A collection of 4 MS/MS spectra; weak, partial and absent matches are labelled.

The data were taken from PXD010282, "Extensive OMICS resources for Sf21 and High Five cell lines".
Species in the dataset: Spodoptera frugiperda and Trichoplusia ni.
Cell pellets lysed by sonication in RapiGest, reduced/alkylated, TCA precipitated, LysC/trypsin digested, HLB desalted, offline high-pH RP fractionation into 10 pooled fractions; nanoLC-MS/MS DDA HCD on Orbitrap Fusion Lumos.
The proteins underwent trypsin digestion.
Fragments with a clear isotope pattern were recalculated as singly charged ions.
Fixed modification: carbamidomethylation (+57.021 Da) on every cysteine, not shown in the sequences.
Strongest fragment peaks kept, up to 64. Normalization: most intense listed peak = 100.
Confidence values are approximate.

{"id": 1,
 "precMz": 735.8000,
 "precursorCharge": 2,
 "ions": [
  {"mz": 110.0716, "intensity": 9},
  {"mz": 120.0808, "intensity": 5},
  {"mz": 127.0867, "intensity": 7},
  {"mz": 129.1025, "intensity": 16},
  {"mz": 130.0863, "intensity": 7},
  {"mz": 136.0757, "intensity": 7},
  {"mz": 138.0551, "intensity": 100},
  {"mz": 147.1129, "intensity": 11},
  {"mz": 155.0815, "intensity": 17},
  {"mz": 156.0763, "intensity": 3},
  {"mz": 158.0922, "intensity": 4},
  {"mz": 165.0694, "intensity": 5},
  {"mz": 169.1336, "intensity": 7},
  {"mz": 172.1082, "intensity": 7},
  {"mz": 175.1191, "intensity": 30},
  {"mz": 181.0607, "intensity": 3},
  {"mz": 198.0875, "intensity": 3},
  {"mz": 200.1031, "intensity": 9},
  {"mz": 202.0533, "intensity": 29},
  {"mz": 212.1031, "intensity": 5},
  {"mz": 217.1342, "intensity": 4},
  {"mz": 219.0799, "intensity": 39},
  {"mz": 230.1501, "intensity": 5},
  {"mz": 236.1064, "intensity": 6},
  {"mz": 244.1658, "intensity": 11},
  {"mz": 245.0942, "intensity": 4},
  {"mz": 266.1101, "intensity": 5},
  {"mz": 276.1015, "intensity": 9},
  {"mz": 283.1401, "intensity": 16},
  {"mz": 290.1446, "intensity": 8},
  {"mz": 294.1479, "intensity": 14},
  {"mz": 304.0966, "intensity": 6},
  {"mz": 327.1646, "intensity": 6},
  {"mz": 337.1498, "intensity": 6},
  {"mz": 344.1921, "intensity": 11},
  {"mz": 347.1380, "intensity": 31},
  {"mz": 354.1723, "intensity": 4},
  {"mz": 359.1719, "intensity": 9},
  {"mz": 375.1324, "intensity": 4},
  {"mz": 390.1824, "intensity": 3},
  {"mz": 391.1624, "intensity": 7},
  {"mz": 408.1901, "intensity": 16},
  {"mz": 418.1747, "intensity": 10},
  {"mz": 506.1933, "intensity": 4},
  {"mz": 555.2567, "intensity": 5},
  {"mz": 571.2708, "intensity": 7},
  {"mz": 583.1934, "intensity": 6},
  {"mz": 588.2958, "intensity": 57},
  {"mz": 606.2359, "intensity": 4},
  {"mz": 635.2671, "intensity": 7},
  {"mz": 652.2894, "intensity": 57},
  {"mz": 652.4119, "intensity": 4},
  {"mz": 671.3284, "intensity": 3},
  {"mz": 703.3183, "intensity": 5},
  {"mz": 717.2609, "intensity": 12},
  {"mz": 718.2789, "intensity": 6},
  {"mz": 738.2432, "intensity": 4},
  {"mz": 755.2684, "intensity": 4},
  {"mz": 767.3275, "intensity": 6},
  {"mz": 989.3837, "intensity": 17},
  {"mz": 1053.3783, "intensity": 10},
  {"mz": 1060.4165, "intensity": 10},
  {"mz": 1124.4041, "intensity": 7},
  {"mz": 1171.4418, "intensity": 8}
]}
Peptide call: KGMTGNCDMDWR
Confidence: possible
Runners-up: none
Neutral mass: 1469.585 Da
What each peak is:
| m/z | ion |
|---|---|
| 158.09 | y1-NH3 |
| 175.12 | y1 |
| 571.27 | b6-H2O |
| 1053.38 | y8 |

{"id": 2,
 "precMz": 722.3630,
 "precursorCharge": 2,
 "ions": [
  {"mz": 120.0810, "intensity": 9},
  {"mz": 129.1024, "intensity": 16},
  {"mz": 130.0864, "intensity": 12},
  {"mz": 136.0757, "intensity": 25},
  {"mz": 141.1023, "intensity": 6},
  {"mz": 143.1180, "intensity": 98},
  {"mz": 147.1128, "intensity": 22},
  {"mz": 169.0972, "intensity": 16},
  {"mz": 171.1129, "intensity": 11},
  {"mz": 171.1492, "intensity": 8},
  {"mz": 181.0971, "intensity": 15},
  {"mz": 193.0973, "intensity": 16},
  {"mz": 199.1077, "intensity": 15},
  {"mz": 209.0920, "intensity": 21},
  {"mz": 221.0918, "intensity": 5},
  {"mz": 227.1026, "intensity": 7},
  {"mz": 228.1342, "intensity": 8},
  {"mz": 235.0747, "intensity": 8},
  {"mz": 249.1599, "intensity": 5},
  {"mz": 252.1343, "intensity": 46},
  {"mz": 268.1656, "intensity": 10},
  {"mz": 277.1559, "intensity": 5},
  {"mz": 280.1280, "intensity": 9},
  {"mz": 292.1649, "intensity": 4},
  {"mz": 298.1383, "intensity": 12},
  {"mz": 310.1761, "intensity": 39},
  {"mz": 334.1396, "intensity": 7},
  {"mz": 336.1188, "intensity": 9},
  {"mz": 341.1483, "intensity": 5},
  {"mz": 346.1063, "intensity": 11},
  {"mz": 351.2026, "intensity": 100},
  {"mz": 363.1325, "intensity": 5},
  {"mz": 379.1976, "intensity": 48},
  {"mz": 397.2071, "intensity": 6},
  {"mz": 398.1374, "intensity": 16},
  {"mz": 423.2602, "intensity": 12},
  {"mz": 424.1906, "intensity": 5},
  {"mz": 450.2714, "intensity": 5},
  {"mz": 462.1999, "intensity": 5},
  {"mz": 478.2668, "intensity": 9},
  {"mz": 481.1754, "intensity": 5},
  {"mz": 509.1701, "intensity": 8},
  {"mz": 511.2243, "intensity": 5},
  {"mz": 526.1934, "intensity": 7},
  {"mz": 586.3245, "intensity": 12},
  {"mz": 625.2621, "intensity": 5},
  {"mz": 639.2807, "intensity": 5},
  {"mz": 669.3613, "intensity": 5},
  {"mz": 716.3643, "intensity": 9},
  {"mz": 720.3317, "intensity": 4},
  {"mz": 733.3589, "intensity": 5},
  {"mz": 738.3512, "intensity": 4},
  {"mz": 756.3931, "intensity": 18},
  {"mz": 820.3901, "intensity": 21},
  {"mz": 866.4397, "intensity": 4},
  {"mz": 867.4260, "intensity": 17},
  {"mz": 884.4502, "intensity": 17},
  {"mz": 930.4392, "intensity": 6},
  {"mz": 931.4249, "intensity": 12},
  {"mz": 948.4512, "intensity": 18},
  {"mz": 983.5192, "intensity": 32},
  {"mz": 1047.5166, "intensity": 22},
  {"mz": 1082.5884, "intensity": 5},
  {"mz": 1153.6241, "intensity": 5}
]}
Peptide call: EPAVVQSM(ox)YIYK
Confidence: confident
Runners-up: none
Mods: oxidation on M8; Neutral mass: 1442.711 Da
What each peak is:
| m/z | ion |
|---|---|
| 129.10 | y1-H2O |
| 130.09 | y1-NH3 |
| 136.08 | imm Y |
| 147.11 | y1 |
| 199.11 | a2 |
| 209.09 | b2-H2O |
| 227.10 | b2 |
| 268.17 | internal-PAV |
| 280.13 | b3-H2O |
| 292.16 | y2-H2O |
| 298.14 | b3 |
| 310.18 | y2 |
| 363.13 | internal-QSM(ox) |
| 379.20 | b4-H2O |
| 397.21 | b4 |
| 398.14 | internal-SM(ox)Y |
| 423.26 | y3 |
| 424.19 | internal-M(ox)YI |
| 462.20 | internal-VQSM(ox) |
| 478.27 | b5-H2O |
| 511.22 | internal-SM(ox)YI |
| 526.19 | internal-QSM(ox)Y |
| 586.32 | y4 |
| 669.36 | y5-CH4SO |
| 733.36 | y5 |
| 756.39 | y6-CH4SO |
| 820.39 | y6 |
| 884.45 | y7-CH4SO |
| 930.44 | y7-H2O |
| 931.42 | y7-NH3 |
| 948.45 | y7 |
| 983.52 | y8-CH4SO |
| 1047.52 | y8 |
| 1082.59 | y9-CH4SO |
| 1153.62 | y10-CH4SO |

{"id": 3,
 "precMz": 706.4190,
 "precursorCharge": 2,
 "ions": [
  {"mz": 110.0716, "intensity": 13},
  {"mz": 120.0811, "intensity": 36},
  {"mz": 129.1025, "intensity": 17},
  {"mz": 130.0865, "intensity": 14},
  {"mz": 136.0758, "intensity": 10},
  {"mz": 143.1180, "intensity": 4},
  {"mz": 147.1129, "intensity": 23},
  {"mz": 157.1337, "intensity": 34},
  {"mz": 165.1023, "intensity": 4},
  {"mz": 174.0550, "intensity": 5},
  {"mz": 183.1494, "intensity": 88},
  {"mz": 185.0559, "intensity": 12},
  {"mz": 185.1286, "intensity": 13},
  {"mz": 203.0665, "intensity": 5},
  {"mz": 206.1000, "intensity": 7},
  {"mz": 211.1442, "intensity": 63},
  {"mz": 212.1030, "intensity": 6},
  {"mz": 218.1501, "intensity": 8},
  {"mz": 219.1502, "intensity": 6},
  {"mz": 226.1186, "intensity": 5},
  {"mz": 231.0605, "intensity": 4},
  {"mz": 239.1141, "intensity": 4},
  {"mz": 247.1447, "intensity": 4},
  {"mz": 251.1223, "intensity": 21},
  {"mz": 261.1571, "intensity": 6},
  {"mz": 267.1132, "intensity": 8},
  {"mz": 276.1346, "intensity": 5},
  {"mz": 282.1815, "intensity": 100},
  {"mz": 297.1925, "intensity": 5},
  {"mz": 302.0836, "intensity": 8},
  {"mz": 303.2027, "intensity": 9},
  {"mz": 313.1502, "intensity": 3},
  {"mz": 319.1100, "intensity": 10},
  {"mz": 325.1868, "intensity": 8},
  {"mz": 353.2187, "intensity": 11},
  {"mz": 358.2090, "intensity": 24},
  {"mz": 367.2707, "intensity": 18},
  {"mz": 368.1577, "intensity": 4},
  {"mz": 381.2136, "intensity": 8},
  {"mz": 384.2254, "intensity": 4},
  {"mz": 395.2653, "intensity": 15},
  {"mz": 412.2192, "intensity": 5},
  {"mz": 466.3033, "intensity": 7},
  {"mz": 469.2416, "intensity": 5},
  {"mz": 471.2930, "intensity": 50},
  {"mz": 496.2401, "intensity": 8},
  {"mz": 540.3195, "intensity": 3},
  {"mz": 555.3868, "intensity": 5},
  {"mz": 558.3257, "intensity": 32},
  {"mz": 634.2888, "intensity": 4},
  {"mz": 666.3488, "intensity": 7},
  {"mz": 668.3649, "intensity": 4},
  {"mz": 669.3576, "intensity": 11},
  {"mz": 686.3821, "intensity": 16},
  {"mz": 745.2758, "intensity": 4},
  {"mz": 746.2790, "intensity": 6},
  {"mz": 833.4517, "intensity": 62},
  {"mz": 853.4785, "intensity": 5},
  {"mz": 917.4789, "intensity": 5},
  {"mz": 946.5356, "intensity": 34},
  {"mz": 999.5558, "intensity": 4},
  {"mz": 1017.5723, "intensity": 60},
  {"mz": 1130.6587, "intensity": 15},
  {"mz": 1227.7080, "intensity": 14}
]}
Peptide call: AIPLAIFQSPAGVK
Confidence: confident
Runners-up: none
Mods: none; Neutral mass: 1410.823 Da
What each peak is:
| m/z | ion |
|---|---|
| 120.08 | imm F |
| 129.10 | y1-H2O |
| 130.09 | y1-NH3 |
| 147.11 | y1 |
| 157.13 | a2 |
| 183.15 | internal-IP-CO |
| 185.13 | b2 |
| 211.14 | internal-IP |
| 226.12 | internal-PAG |
| 276.13 | internal-FQ |
| 282.18 | b3 |
| 303.20 | y3 |
| 313.15 | internal-QSP |
| 325.19 | internal-PAGV |
| 367.27 | a4 |
| 395.27 | b4 |
| 466.30 | b5 |
| 471.29 | y5 |
| 540.32 | y6-H2O |
| 558.33 | y6 |
| 669.36 | y7-NH3 |
| 686.38 | y7 |
| 833.45 | y8 |
| 946.54 | y9 |
| 999.56 | y10-H2O |
| 1017.57 | y10 |
| 1130.66 | y11 |
| 1227.71 | y12 |

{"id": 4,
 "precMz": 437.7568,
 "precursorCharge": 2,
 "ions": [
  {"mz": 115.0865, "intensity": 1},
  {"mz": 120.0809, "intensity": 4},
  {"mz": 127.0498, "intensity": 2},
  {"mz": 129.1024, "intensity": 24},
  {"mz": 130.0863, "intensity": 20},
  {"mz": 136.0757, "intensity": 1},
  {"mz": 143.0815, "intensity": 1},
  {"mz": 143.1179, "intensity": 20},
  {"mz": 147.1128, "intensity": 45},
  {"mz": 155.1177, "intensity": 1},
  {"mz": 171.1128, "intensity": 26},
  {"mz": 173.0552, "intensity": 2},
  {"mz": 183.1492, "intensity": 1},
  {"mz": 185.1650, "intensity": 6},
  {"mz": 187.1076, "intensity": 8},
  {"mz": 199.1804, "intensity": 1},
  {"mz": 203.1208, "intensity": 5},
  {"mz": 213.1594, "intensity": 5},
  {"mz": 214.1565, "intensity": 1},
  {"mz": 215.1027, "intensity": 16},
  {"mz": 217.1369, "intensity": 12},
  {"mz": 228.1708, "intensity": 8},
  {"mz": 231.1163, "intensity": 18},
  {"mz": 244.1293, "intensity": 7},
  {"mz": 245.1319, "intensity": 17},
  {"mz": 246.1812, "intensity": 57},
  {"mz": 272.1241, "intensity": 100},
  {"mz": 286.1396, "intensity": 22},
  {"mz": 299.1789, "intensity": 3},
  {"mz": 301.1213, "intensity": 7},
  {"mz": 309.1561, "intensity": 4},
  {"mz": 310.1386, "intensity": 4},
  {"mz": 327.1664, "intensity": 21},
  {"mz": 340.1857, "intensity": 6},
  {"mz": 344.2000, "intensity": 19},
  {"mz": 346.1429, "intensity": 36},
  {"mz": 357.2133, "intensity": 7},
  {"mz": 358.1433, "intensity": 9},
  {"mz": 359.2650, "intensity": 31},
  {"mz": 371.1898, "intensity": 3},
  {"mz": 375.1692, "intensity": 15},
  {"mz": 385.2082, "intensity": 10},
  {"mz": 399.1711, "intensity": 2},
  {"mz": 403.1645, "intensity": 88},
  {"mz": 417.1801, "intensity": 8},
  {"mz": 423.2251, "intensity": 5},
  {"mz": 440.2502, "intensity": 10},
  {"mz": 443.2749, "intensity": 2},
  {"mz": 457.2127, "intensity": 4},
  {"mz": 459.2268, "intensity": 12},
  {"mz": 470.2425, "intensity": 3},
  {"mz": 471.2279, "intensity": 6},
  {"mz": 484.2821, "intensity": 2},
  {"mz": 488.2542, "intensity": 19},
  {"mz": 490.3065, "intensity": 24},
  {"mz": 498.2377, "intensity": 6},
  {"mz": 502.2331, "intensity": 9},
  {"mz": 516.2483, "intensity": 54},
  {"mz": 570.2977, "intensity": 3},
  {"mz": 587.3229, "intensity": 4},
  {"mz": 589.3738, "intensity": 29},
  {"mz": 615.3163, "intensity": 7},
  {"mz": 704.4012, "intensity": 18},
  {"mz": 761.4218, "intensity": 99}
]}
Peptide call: IGDVMIVK
Confidence: confident
Runners-up: none
Mods: none; Neutral mass: 873.499 Da
What each peak is:
| m/z | ion |
|---|---|
| 129.10 | y1-H2O |
| 130.09 | y1-NH3 |
| 143.12 | a2 |
| 147.11 | y1 |
| 171.11 | b2 |
| 173.06 | internal-GD |
| 185.17 | internal-IV-CO |
| 187.11 | internal-DV-CO |
| 203.12 | internal-VM-CO |
| 213.16 | internal-IV |
| 215.10 | internal-DV |
| 217.14 | internal-MI-CO |
| 228.17 | y2-H2O |
| 231.12 | internal-VM |
| 245.13 | internal-MI |
| 246.18 | y2 |
| 272.12 | internal-GDV |
| 286.14 | b3 |
| 344.20 | internal-VMI |
| 346.14 | internal-DVM |
| 357.21 | a4 |
| 359.27 | y3 |
| 385.21 | b4 |
| 403.16 | internal-GDVM |
| 459.23 | internal-DVMI |
| 488.25 | a5 |
| 490.31 | y4 |
| 498.24 | b5-H2O |
| 516.25 | b5 |
| 589.37 | y5 |
| 704.40 | y6 |
| 761.42 | y7 |